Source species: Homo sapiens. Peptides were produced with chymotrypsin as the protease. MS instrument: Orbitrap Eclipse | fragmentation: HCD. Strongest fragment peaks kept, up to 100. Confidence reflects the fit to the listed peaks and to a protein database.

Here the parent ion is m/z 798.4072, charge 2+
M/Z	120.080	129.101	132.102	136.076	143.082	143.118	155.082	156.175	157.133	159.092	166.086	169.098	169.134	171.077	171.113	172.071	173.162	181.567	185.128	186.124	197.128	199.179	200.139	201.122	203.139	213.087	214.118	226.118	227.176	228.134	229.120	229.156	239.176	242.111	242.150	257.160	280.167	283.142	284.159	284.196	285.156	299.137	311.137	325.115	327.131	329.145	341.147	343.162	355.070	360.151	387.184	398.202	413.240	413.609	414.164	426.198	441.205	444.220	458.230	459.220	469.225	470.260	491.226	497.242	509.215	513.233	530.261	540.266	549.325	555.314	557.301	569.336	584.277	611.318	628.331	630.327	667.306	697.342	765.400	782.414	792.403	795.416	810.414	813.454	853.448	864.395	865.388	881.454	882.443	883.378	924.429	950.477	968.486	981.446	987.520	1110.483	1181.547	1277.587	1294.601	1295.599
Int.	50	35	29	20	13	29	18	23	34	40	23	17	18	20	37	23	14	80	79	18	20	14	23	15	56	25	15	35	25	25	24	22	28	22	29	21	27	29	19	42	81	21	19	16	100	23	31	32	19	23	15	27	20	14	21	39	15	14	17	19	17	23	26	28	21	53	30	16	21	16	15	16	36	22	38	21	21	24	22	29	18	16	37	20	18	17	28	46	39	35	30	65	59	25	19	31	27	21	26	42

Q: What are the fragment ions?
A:
| m/z | ion |
|---|---|
| 132.102 | y1 |
| 203.139 | y2 |
| 628.331 | y6 |
| 185.128 | b2 |
| 284.196 | b3 |
| 413.240 | b4 |
| 470.260 | b5 |
| 810.414 | b8 |
| 881.454 | b9 |
| 968.486 | b10 |
| 1294.601 | b13 |
| 1295.599 | y13-NH3 |
| 792.403 | b8-H2O |
| 950.477 | b10-H2O |
| 1277.587 | b13-NH3 |
| 157.133 | a2 |
| 782.414 | a8 |
| 285.156 | int NVA |
| 327.131 | int PDN |
| 329.145 | int DNV |
| 341.147 | int EGPG |
| 414.164 | int SPDN |
| 426.198 | int PDNV |
| 159.092 | imm. W |

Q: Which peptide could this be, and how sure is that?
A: IAVEGPGWASPDNVAL [high, 99%]

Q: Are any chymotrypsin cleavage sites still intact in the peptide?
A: Count: 1. Location: after W8.

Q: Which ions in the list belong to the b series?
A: b2, b3, b4, b5, b8, b9, b10 and b13.